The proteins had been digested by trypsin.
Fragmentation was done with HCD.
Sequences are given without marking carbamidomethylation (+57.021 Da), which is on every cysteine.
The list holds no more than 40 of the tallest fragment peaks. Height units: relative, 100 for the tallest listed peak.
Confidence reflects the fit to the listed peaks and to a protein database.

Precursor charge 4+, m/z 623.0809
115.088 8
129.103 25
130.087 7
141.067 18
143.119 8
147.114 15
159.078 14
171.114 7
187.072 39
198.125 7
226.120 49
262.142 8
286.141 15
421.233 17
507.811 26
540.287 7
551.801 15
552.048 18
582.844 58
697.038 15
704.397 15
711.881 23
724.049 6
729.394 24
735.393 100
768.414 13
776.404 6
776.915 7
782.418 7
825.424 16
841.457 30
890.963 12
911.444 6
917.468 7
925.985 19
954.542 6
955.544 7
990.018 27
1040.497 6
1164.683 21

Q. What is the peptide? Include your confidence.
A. ADVPQKADLEEEPLLHNSKLDK
Chance of being right: 99%

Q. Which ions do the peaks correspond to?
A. 129.103: y1-H2O; 130.087: y1-NH3; 147.114: y1; 159.078: a2; 187.072: b2; 198.125: internal PQ-CO; 226.120: internal PQ; 262.142: y2; 286.141: b3; 421.233: y7^2; 551.801: y19^4; 552.048: y19^4 M+1; 582.844: y10^2; 704.397: y6; 711.881: y12^2; 735.393: y19^3; 768.414: y20^3; 776.404: y13^2; 825.424: b8; 841.457: y7; 917.468: y16-NH3^2; 925.985: y16^2; 954.542: y8; 955.544: y8 M+1; 1164.683: y10